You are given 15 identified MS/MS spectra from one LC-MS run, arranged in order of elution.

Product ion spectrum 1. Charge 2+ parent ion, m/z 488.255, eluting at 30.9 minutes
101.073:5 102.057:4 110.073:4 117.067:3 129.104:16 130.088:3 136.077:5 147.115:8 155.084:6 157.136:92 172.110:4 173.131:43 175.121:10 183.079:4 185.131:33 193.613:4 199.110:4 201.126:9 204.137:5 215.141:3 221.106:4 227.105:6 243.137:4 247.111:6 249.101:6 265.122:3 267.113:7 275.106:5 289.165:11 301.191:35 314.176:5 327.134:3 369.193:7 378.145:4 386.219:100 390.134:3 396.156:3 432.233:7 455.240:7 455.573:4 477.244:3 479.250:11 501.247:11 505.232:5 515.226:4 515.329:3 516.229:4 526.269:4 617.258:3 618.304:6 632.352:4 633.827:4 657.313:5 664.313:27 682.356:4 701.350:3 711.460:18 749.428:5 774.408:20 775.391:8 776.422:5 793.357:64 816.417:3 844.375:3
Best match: QAGSSIMPGK
Confidence: 90%
Calculated monoisotopic mass: 974.4855 Da
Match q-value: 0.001
Observed mass: 974.495 Da
Identified fragments: 301.191 (y(3)), 129.104 (y(1)-H2O), 479.250 (parent-H2O^2+), 147.115 (y(1)), 432.233 (y(4)), 204.137 (y(2)), 657.313 (b(7)-H2O), 101.073 (a(1)), 632.352 (y(6)), 172.110 (a(2)), 183.079 (b(2)-NH3), 526.269 (b(6)-H2O), 130.088 (y(1)-NH3), 327.134 (b(4)-NH3)
Likely also present: AIEYDPNR, charge 2, m/z 489.24; its peaks: 175.121 (y(1)), 185.131 (b(2)), 289.165 (y(2)), 314.176 (b(3)), 386.219 (y(3)), 477.244 (b(4)), 501.247 (y(4)), 664.313 (y(5)), 793.357 (y(6))

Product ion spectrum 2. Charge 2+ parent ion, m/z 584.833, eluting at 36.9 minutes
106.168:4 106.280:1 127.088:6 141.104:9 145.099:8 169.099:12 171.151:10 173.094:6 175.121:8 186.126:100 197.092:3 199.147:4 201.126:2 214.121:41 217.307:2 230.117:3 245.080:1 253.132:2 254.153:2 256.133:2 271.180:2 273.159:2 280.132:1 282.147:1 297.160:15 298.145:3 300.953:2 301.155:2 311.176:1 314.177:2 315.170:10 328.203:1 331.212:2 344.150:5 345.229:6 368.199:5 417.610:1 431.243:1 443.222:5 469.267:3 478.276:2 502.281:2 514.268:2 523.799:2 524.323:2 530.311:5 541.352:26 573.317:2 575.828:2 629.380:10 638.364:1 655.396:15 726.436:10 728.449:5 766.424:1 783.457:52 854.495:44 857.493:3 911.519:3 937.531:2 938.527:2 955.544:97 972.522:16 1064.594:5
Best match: NVTAGANPVGIR
Confidence: 99%
Calculated monoisotopic mass: 1167.6360 Da
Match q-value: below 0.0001
Observed mass: 1167.651 Da
Identified fragments: 186.126 (a(2)), 955.544 (y(10)), 783.457 (y(8)), 854.495 (y(9)), 214.121 (b(2)), 541.352 (y(5)), 297.160 (b(3)-H2O), 655.396 (y(6)), 315.170 (b(3)), 726.436 (y(7)), 175.121 (y(1)), 145.099 (int TA-CO), 345.229 (y(3)), 173.094 (int TA), 368.199 (b(4)-H2O), 469.267 (y(10)-H2O^2+), 197.092 (b(2)-NH3), 230.117 (int TAG), 298.145 (b(3)-NH3), 478.276 (y(10)^2+), 254.153 (int PVG), 301.155 (int TAGA), 575.828 (parent-H2O^2+), 201.126 (int VT), 524.323 (y(5)-NH3), 938.527 (y(10)-H2O iso1), 514.268 (b(6)), 937.531 (y(10)-H2O), 271.180 (y(2)-NH3), 638.364 (y(6)-NH3), 328.203 (y(6)^2+), 311.176 (int NPV), 766.424 (y(8)-NH3)

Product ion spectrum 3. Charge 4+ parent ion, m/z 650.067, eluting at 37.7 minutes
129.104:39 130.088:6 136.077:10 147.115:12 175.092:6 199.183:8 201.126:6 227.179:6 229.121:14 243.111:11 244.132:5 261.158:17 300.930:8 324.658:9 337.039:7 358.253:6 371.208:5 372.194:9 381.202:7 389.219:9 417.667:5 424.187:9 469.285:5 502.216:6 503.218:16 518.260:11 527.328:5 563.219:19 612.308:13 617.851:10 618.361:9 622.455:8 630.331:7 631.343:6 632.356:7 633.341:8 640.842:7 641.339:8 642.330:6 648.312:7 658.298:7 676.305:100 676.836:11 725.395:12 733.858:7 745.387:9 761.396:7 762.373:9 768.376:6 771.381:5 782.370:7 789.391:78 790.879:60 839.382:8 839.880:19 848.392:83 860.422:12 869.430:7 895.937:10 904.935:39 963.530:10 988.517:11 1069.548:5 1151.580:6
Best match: M(+15.99)DKGDIIIDGGNSNYKDNLEQNK
Confidence: 99%
Calculated monoisotopic mass: 2596.2075 Da
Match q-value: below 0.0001
Taxon: Leuconostoc gelidum
Observed mass: 2596.239 Da
Identified fragments: 676.305 (b(6)), 848.392 (y(15)^2+), 789.391 (b(7)), 790.879 (y(14)^2+), 129.104 (y(1)-H2O), 904.935 (y(16)^2+), 563.219 (b(5)), 839.880 (y(15)-NH3^2+), 261.158 (y(2)), 229.121 (int DI), 612.308 (b(6)-CH4SO), 147.115 (y(1)), 725.395 (b(7)-CH4SO), 860.422 (y(7)), 243.111 (int QN), 518.260 (y(4)), 676.836 (y(11)^2+), 988.517 (y(8)), 895.937 (y(16)-H2O^2+), 136.077 (immonium Y), 762.373 (y(13)^2+), 372.194 (y(3)-NH3), 389.219 (y(3)), 745.387 (y(6)), 199.183 (int II-CO), 839.382 (y(15)-H2O^2+), 733.858 (y(12)^2+), 782.370 (y(14)-NH3^2+), 658.298 (b(6)-H2O), 648.312 (a(6)), 761.396 (a(7)), 201.126 (int DI-CO), 130.088 (y(1)-NH3), 1151.580 (y(9)), 227.179 (int II), 631.343 (y(5)), 771.381 (b(7)-H2O), 244.132 (y(2)-NH3), 371.208 (y(3)-H2O)

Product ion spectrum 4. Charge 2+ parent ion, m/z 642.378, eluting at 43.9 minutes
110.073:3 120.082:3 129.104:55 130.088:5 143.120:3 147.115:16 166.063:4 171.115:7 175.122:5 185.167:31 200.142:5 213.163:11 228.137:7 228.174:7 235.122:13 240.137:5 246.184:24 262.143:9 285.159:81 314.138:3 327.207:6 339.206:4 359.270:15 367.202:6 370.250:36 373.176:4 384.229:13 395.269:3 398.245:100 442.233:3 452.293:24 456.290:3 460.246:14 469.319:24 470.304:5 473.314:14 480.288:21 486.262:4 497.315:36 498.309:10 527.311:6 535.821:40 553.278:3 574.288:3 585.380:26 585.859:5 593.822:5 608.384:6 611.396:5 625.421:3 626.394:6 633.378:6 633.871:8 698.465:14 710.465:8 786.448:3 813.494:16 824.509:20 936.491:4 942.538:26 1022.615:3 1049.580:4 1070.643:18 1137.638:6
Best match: RLIDIVNPTDK
Confidence: 90%
Calculated monoisotopic mass: 1282.7245 Da
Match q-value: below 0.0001
Taxon: Leuconostoc gelidum
Observed mass: 1282.741 Da
Identified fragments: 129.104 (y(1)-H2O), 824.509 (b(7)), 147.115 (y(1)), 460.246 (y(4)), 498.309 (b(4)), 262.143 (y(2)), 710.465 (b(6)), 633.871 (parent-NH3^2+), 1137.638 (b(10)), 633.378 (parent-H2O^2+), 130.088 (y(1)-NH3), 611.396 (b(5)), 574.288 (y(5)), 1022.615 (b(9)), 442.233 (y(4)-H2O), 786.448 (y(7))

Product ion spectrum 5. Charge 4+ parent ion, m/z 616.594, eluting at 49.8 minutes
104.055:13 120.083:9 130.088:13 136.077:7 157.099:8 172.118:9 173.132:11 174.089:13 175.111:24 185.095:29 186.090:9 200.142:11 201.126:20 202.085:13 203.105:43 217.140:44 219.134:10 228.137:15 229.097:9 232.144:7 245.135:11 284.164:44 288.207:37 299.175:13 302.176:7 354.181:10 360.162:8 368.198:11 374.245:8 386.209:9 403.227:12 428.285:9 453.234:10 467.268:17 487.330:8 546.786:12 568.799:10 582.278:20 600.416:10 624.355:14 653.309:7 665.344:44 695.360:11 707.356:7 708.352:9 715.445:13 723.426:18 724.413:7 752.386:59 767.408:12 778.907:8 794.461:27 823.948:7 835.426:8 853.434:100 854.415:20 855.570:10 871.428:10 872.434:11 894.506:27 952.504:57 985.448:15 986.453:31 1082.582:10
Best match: KGVNAPGVAINLPGITEKDADDIR
Confidence: 90%
Calculated monoisotopic mass: 2462.3129 Da
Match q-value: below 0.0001
Taxon: Leuconostoc gelidum
Observed mass: 2462.347 Da
Identified fragments: 284.164 (b(6)^2+), 665.344 (y(12)^2+), 288.207 (y(2)), 794.461 (b(9)), 723.426 (b(8)), 624.355 (b(7)), 403.227 (y(3)), 386.209 (y(3)-NH3), 778.907 (y(14)^2+)

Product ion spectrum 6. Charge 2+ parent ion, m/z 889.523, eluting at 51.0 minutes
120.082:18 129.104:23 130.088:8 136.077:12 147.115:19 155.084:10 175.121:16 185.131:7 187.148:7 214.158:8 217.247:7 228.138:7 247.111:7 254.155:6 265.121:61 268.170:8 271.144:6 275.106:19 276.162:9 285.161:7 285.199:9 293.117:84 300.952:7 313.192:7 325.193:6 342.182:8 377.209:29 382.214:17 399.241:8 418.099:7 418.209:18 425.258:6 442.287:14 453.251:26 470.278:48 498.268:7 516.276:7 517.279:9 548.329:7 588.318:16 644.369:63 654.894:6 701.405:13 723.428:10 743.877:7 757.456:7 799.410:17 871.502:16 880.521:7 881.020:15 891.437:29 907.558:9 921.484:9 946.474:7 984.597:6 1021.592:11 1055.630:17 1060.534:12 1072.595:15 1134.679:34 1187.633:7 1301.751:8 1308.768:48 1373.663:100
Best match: KGVNAPGVAINLPGITEK
Confidence: 90%
Calculated monoisotopic mass: 1777.0098 Da
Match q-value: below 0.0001
Taxon: Leuconostoc gelidum
Observed mass: 1777.031 Da
Identified fragments: 644.369 (y(6)), 1308.768 (y(13)), 470.278 (b(5)), 1134.679 (b(12)), 377.209 (y(3)), 453.251 (b(5)-NH3), 129.104 (y(1)-H2O), 147.115 (y(1)), 1055.630 (y(10)), 382.214 (b(4)-NH3), 871.502 (y(8)), 881.020 (parent-NH3^2+), 442.287 (a(5)), 1021.592 (b(11)), 723.428 (b(8)), 285.199 (b(3)), 907.558 (b(10)), 276.162 (y(2)), 399.241 (b(4)), 342.182 (int GVNA), 130.088 (y(1)-NH3), 268.170 (b(3)-NH3), 757.456 (y(7)), 880.521 (parent-H2O^2+), 228.138 (int GVA), 285.161 (int VNA), 325.193 (int NLP), 984.597 (y(9)), 271.144 (int GVN), 254.155 (int PGV), 654.894 (y(13)^2+)

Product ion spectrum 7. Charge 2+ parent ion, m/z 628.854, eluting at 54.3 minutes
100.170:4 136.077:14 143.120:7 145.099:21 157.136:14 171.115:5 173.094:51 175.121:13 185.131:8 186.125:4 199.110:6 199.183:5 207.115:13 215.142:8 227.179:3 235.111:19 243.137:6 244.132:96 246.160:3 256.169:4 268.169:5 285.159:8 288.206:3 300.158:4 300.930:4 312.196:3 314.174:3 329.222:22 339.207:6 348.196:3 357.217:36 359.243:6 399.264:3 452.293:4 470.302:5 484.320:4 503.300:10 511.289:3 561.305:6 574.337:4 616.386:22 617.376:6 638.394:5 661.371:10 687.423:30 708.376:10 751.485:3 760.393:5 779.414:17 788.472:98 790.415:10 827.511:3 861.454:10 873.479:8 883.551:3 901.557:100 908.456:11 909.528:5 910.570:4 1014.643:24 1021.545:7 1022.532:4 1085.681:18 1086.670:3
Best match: GINVLDVVNADK
Confidence: 90%
Calculated monoisotopic mass: 1255.6772 Da
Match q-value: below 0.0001
Observed mass: 1255.693 Da
Identified fragments: 244.132 (y(2)-H2O), 873.479 (y(8)), 285.159 (b(3)), 143.120 (a(2)), 171.115 (b(2)), 760.393 (y(7)), 314.174 (y(6)-H2O^2+)

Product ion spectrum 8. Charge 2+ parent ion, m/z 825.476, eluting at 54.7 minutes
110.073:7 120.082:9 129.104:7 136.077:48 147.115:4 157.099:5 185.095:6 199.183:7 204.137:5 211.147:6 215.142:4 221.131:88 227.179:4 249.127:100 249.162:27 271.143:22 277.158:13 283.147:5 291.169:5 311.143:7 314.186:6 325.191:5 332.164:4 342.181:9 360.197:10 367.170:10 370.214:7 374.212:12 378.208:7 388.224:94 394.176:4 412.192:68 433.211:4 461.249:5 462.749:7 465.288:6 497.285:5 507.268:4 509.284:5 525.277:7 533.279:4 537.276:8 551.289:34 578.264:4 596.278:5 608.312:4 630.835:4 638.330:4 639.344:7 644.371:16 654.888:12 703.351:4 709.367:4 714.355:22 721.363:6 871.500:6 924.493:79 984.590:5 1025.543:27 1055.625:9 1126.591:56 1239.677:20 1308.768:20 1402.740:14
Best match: GVNAPGVAINLPGITEK
Confidence: 90%
Calculated monoisotopic mass: 1648.9148 Da
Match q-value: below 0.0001
Taxon: Leuconostoc gelidum
Observed mass: 1648.937 Da
Identified fragments: 271.143 (b(3)), 1308.768 (y(13)), 644.371 (y(6)), 654.888 (y(13)^2+), 342.181 (b(4)), 1055.625 (y(10)), 129.104 (a(2)), 314.186 (a(4)), 871.500 (y(8)), 984.590 (y(9)), 157.099 (b(2)), 147.115 (y(1))

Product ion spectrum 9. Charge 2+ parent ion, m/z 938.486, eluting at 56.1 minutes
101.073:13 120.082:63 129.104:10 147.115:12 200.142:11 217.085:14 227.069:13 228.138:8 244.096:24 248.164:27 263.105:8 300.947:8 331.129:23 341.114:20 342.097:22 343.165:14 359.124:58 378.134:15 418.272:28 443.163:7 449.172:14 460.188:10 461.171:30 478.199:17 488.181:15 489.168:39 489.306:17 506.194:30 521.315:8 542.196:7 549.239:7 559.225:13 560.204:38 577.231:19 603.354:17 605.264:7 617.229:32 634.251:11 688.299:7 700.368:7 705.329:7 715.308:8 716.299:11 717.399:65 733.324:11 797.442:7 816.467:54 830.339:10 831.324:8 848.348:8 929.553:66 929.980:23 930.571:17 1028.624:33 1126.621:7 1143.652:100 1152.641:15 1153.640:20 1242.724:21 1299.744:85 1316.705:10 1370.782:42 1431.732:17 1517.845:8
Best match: QDDFAGVDVLVNNAGITK
Confidence: 99%
Calculated monoisotopic mass: 1874.9374 Da
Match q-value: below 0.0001
Observed mass: 1874.957 Da
Identified fragments: 1143.652 (y(11)), 1299.744 (y(13)), 929.553 (y(9)), 717.399 (y(7)), 120.082 (immonium F), 359.124 (b(3)), 816.467 (y(8)), 1370.782 (y(14)), 489.168 (b(4)-NH3), 560.204 (b(5)-NH3), 1028.624 (y(10)), 617.229 (b(6)-NH3), 506.194 (b(4)), 418.272 (y(4)), 248.164 (y(2)), 244.096 (b(2)), 331.129 (a(3)), 929.980 (parent-NH3^2+), 342.097 (b(3)-NH3), 1242.724 (y(12)), 341.114 (b(3)-H2O), 577.231 (b(5)), 603.354 (y(6)), 478.199 (a(4)), 489.306 (y(5)), 488.181 (b(4)-H2O), 378.134 (int DDF), 449.172 (int DDFA), 343.165 (int AGVD), 559.225 (b(5)-H2O), 101.073 (a(1)), 227.069 (b(2)-NH3), 147.115 (y(1)), 716.299 (b(7)-NH3), 733.324 (b(7)), 634.251 (b(6)), 830.339 (b(8)-H2O), 129.104 (y(1)-H2O), 228.138 (int AGV), 1517.845 (y(15)), 848.348 (b(8)), 715.308 (b(7)-H2O), 831.324 (b(8)-NH3), 263.105 (int DF), 549.239 (a(5)), 1126.621 (y(11)-NH3), 705.329 (a(7)), 700.368 (y(7)-NH3)

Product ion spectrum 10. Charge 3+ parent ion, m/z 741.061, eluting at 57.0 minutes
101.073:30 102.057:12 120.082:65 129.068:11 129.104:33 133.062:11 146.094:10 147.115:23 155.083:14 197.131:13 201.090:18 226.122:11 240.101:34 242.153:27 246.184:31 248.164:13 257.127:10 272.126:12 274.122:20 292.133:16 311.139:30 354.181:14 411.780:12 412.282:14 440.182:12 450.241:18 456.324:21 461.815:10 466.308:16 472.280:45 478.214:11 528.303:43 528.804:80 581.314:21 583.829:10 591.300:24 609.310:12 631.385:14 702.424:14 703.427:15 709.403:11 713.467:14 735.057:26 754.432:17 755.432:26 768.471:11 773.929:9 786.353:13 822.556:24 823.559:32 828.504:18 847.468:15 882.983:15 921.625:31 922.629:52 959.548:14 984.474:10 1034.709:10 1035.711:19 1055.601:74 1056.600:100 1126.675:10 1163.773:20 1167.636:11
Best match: QQAEAFELEESFVKIPEVK
Confidence: 99%
Calculated monoisotopic mass: 2220.1314 Da
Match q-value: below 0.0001
Observed mass: 2220.161 Da
Identified fragments: 120.082 (immonium F), 472.280 (y(4)), 240.101 (b(2)-NH3), 129.104 (y(1)-H2O), 246.184 (y(2)), 311.139 (b(3)-NH3), 101.073 (a(1)), 735.057 (parent-H2O^3+), 147.115 (y(1)), 847.468 (y(14)^2+), 882.983 (y(15)^2+), 713.467 (y(6)), 786.353 (b(7)-H2O), 440.182 (b(4)-NH3), 272.126 (int AEA), 102.057 (immonium E), 709.403 (y(12)^2+), 257.127 (b(2)), 773.929 (y(13)^2+)

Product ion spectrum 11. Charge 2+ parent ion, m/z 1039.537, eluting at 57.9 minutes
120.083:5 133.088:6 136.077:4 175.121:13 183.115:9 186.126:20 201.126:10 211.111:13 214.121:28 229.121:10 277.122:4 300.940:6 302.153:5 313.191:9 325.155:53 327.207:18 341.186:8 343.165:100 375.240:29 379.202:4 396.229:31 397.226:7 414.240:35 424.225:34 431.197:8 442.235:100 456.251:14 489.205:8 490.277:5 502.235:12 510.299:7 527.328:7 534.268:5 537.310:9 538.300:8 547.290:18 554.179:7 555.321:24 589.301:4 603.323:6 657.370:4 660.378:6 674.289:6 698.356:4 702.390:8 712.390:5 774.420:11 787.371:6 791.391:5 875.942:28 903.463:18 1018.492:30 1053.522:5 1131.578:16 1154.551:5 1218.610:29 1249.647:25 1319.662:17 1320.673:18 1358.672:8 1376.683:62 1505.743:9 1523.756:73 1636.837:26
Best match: EVNVIFGTSIDENLGDSIR
Confidence: 99%
Calculated monoisotopic mass: 2077.0328 Da
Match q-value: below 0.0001
Observed mass: 2077.059 Da
Identified fragments: 343.165 (b(3)), 442.235 (b(4)), 1523.756 (y(14)), 1376.683 (y(13)), 325.155 (b(3)-H2O), 414.240 (a(4)), 424.225 (b(4)-H2O), 1018.492 (y(9)), 1218.610 (y(11)), 375.240 (y(3)), 214.121 (int VN), 1636.837 (y(15)), 555.321 (b(5)), 186.126 (int VN-CO), 903.463 (y(8)), 327.207 (int NVI), 1320.673 (y(12) iso1), 547.290 (y(5)), 1319.662 (y(12)), 1131.578 (y(10)), 175.121 (y(1)), 211.111 (b(2)-H2O), 774.420 (y(7)), 201.126 (a(2)), 229.121 (b(2)), 537.310 (b(5)-H2O), 1505.743 (y(14)-H2O), 313.191 (int VNV), 702.390 (b(6)), 1358.672 (y(13)-H2O), 527.328 (a(5)), 660.378 (y(6)), 120.083 (immonium F)

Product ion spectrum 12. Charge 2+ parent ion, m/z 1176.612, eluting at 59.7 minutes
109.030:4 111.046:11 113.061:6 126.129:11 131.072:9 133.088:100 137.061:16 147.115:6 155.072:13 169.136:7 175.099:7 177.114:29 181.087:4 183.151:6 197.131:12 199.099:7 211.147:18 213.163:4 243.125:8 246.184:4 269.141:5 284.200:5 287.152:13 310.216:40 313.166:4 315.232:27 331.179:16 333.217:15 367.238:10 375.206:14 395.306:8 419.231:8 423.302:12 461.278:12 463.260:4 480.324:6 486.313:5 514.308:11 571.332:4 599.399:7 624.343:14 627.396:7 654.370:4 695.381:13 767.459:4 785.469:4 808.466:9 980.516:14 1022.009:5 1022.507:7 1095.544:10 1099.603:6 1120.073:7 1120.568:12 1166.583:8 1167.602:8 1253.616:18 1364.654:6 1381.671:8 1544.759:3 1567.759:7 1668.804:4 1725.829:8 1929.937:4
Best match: IPVLGFGTWQSADGDIAYQSVK
Confidence: 99%
Calculated monoisotopic mass: 2351.1798 Da
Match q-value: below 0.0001
Taxon: Leuconostoc gasicomitatum
Observed mass: 2351.209 Da
Identified fragments: 310.216 (b(3)), 211.147 (b(2)), 1253.616 (y(12)), 333.217 (y(3)), 624.343 (y(5)), 980.516 (y(9)), 375.206 (int LGFG), 695.381 (y(6)), 1120.568 (y(21)^2+ iso1), 197.131 (int PV), 423.302 (b(4)), 461.278 (y(4)), 514.308 (int PVLGF), 367.238 (int PVLG), 1095.544 (y(10)), 808.466 (y(7)), 1381.671 (y(13)), 395.306 (a(4)), 1167.602 (parent-H2O^2+), 1725.829 (y(16)), 1166.583 (y(11)), 1120.073 (y(21)^2+), 1567.759 (y(14)), 627.396 (b(6)), 169.136 (int PV-CO), 599.399 (a(6)), 1022.507 (y(19)^2+ iso1), 480.324 (b(5)), 183.151 (a(2)), 147.115 (y(1)), 1364.654 (y(13)-NH3), 1099.603 (b(10)), 1022.009 (y(19)^2+), 246.184 (y(2)), 767.459 (b(8)-H2O), 571.332 (int PVLGFG), 1929.937 (y(18)), 1668.804 (y(15)), 213.163 (int VL), 785.469 (b(8)), 1544.759 (b(15))

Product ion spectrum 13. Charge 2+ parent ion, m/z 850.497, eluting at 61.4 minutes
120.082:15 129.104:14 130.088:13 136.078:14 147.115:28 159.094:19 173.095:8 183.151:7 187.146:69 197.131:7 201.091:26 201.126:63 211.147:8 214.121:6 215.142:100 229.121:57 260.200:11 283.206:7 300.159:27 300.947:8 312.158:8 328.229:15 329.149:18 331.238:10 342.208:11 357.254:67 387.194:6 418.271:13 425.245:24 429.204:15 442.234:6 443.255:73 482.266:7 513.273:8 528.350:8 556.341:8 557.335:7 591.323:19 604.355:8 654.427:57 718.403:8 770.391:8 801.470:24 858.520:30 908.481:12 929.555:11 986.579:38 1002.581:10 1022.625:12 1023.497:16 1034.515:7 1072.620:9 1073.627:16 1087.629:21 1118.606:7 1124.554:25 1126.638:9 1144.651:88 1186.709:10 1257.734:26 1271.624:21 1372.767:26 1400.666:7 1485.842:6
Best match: TLIDIGTGAGFPSLPLK
Confidence: 99%
Calculated monoisotopic mass: 1698.9556 Da
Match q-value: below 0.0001
Observed mass: 1698.979 Da
Identified fragments: 215.142 (b(2)), 1144.651 (y(12)), 443.255 (b(4)), 187.146 (a(2)), 357.254 (y(3)), 201.126 (int SL), 654.427 (y(6)), 229.121 (int ID), 986.579 (y(10)), 858.520 (y(8)), 147.115 (y(1)), 1372.767 (y(14)), 1257.734 (y(13)), 425.245 (b(4)-H2O), 1087.629 (y(11)), 120.082 (immonium F), 328.229 (b(3)), 129.104 (y(1)-H2O), 130.088 (y(1)-NH3), 260.200 (y(2)), 929.555 (y(9)), 342.208 (int LID), 1126.638 (y(12)-H2O), 211.147 (int LP), 556.341 (b(5)), 183.151 (int LP-CO), 197.131 (b(2)-H2O), 1485.842 (y(15)), 387.194 (int DIGT)

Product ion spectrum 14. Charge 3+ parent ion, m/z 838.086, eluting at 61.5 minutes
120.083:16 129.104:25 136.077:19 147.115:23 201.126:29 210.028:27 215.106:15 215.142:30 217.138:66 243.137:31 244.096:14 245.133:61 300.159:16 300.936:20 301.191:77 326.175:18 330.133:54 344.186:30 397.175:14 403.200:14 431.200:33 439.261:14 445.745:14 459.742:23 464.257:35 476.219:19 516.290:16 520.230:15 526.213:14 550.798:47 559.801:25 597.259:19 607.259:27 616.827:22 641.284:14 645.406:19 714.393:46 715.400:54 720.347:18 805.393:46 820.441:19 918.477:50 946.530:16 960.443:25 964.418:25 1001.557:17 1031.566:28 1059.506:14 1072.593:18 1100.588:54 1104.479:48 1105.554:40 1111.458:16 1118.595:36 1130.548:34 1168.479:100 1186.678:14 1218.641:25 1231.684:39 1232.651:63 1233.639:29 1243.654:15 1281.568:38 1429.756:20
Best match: YRELQDIISILGM(+15.99)DELSDEEK
Confidence: 99%
Calculated monoisotopic mass: 2511.2051 Da
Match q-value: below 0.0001
Observed mass: 2511.236 Da
Identified fragments: 1168.479 (y(10)), 1100.588 (b(9)-H2O), 918.477 (b(7)), 1104.479 (y(10)-CH4SO), 550.798 (b(9)-H2O^2+), 805.393 (b(6)), 1231.684 (b(10)), 1281.568 (y(11)), 1118.595 (b(9)), 1031.566 (b(8)), 607.259 (y(5)), 129.104 (y(1)-H2O), 559.801 (b(9)^2+), 964.418 (y(8)), 147.115 (y(1)), 459.742 (b(7)^2+), 136.077 (immonium Y), 720.347 (y(6)), 1111.458 (y(9)), 516.290 (b(8)^2+), 520.230 (y(4)), 403.200 (b(6)^2+), 641.284 (y(11)^2+)
Likely also present: MLADIAVTDFDTFSK, charge 2, m/z 837.42; its peaks: 245.133 (b(2)), 431.200 (b(4)), 714.393 (b(7)), 960.443 (y(8)), 1059.506 (y(9)), 1130.548 (y(10))

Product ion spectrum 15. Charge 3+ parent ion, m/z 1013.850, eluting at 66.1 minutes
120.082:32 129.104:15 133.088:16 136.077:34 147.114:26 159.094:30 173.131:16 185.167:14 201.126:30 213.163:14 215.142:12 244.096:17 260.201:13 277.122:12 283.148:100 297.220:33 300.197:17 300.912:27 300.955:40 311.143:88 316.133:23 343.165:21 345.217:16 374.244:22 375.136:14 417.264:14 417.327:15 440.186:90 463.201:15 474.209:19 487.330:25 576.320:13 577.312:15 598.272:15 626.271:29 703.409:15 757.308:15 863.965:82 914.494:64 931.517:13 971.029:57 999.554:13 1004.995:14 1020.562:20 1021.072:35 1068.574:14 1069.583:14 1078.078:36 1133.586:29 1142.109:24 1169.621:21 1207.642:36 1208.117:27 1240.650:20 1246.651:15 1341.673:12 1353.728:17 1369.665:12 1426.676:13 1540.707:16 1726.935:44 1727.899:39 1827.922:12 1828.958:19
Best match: YFEWMQDVITPEFLATHEVTDINLK
Confidence: 99%
Calculated monoisotopic mass: 3038.4736 Da
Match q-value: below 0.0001
Taxon: Leuconostoc gasicomitatum
Observed mass: 3038.528 Da
Identified fragments: 283.148 (a(2)), 440.186 (b(3)), 311.143 (b(2)), 863.965 (y(15)^2+), 914.494 (y(16)^2+), 971.029 (y(17)^2+), 1726.935 (y(15)), 1078.078 (y(19)^2+), 1207.642 (y(21)^2+), 1021.072 (y(18)^2+ iso1), 136.077 (immonium Y), 120.082 (immonium F), 159.094 (immonium W), 201.126 (int VT), 626.271 (b(4)), 1133.586 (y(20)-NH3^2+), 147.114 (y(1)), 487.330 (y(4)), 1142.109 (y(20)^2+), 316.133 (int EW), 374.244 (y(3)), 1169.621 (y(10)), 343.165 (int QDV), 1240.650 (y(11)), 1020.562 (y(18)^2+), 474.209 (int MQDV), 244.096 (int QD), 1353.728 (y(12)), 173.131 (int VT-CO), 463.201 (int FEW), 129.104 (y(1)-H2O), 703.409 (y(6)), 598.272 (a(4)), 757.308 (b(5)), 1069.583 (y(19)-NH3^2+), 185.167 (int VI-CO), 375.136 (int MQD), 213.163 (int VI), 1068.574 (y(9)), 260.201 (y(2)), 931.517 (y(8)), 576.320 (y(10)-H2O^2+), 277.122 (int FE), 215.142 (int IT)

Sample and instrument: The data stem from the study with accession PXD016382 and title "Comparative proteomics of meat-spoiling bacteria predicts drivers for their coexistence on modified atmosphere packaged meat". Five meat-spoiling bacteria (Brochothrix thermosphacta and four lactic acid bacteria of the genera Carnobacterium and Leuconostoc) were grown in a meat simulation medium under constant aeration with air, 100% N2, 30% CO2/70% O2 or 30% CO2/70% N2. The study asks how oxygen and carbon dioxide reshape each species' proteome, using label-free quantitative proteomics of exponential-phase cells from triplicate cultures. Conditions of this sample: material: bacterial cells; medium: meat simulation medium; time: exponential growth phase. Digestion enzyme: trypsin. Mass spectrometer: Q Exactive HF-X. Fragmentation method: HCD.